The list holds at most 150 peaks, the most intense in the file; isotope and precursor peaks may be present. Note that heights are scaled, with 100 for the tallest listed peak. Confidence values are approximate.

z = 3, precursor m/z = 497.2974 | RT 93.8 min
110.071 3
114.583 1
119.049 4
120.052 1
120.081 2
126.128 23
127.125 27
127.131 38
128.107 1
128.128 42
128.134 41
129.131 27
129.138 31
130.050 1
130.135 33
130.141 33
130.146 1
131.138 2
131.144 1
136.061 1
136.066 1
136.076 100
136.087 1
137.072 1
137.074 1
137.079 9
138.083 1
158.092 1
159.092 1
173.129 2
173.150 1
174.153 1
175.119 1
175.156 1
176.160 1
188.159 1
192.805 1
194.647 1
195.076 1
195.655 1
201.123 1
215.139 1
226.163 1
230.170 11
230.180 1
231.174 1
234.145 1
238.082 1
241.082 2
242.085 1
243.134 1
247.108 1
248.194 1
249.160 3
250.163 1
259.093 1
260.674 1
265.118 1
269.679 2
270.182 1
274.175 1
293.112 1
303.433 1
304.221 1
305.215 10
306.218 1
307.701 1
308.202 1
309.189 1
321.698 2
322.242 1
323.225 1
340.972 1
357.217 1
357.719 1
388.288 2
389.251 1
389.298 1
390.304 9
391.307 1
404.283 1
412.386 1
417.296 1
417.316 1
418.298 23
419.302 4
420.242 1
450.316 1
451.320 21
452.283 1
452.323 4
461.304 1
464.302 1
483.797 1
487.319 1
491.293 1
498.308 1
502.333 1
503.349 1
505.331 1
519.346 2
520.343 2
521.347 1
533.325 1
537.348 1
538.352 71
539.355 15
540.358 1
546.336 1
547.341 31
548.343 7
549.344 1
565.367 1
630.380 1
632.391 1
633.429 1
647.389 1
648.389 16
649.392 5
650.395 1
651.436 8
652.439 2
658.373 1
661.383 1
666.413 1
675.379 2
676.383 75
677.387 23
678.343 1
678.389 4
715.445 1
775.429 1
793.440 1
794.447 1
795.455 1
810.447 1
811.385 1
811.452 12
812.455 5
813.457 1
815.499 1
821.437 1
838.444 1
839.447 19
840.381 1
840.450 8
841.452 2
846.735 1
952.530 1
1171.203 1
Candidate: [+304.2071]-IEEYISK[+304.2071]
Estimated confidence: tentative
Close rivals: [+304.2071]-LEEYISK[+304.2071], tentative
The I/L forms fit the peaks equally well.
Observed mass: 1488.870 Da
Explained peaks for the first candidate:
126.128 reporter
127.125 reporter
127.131 reporter
128.128 reporter
128.134 reporter
129.131 reporter
129.138 reporter
130.135 reporter
130.141 reporter
130.146 reporter
131.138 reporter
131.144 reporter
136.076 Y immonium
173.129 int(IS-CO)
201.123 int(IS)
226.163 y1^2
241.082 int(EE-H2O)
242.085 int(EE-H2O) iso1
259.093 int(EE)
260.674 y2-H2O^2
265.118 int(EY-CO)
269.679 y2^2
270.182 y2^2 iso1
293.112 int(EY)
305.215 cleaved tag
306.218 cleaved tag iso1
390.304 a1
391.307 a1 iso1
418.298 b1
419.302 b1 iso1
451.320 y1
452.323 y1 iso1
491.293 precursor-H2O^3
519.346 a2
520.343 y2-H2O
521.347 y2-H2O iso1
538.352 y2
539.355 y2 iso1
540.358 y2 iso2
547.341 b2
548.343 b2 iso1
549.344 b2 iso2
633.429 y3-H2O
648.389 a3
649.392 a3 iso1
650.395 a3 iso2
651.436 y3
652.439 y3 iso1
658.373 b3-H2O
676.383 b3
677.387 b3 iso1
678.389 b3 iso2
811.452 a4
812.455 a4 iso1
813.457 a4 iso2
821.437 b4-H2O
839.447 b4
840.450 b4 iso1
841.452 b4 iso2
952.530 b5

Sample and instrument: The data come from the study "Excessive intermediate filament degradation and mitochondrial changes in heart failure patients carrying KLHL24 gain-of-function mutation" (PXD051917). The origin of the sample is Homo sapiens. The peptides result from digestion with trypsin. Fragment spectra were generated by HCD and measured on Orbitrap Exploris 480.